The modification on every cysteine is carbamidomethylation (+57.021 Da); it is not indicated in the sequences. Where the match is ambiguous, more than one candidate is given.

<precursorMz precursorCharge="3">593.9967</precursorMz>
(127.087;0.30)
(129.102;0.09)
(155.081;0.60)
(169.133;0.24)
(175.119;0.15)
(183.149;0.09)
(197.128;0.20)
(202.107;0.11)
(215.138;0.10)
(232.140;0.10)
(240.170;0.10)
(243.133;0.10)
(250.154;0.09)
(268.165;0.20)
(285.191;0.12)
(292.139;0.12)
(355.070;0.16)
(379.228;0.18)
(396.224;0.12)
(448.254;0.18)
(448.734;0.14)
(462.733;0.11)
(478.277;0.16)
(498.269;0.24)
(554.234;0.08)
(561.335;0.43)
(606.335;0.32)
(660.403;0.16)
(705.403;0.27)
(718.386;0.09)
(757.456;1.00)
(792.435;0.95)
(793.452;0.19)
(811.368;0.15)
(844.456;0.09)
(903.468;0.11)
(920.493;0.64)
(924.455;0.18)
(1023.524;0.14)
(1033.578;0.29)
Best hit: (+26.02)-AGHFDKEIVPVLVSSR
Reliability: medium, 80%
Close rivals: none found
Measured neutral mass: 1778.968 Da
Fragment matches: 127.09 -> a2, 155.08 -> b2, 169.13 -> internal VP-CO, 175.12 -> y1, 197.13 -> internal VP, 215.14 -> internal EI-CO, 243.13 -> internal EI, 292.14 -> b3, 379.23 -> y7^2, 448.25 -> y4, 462.73 -> b8^2, 554.23 -> b5, 561.34 -> y5, 660.40 -> y6, 757.46 -> y7, 811.37 -> b7, 924.46 -> b8, 1023.52 -> b9

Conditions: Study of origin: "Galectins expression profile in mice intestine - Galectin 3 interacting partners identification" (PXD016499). Sample organism: Mus musculus. Sample details: strain: C57BL/6; material: jejunum enterocytes. The digesting enzyme was trypsin. Tandem mass spectra were obtained by HCD.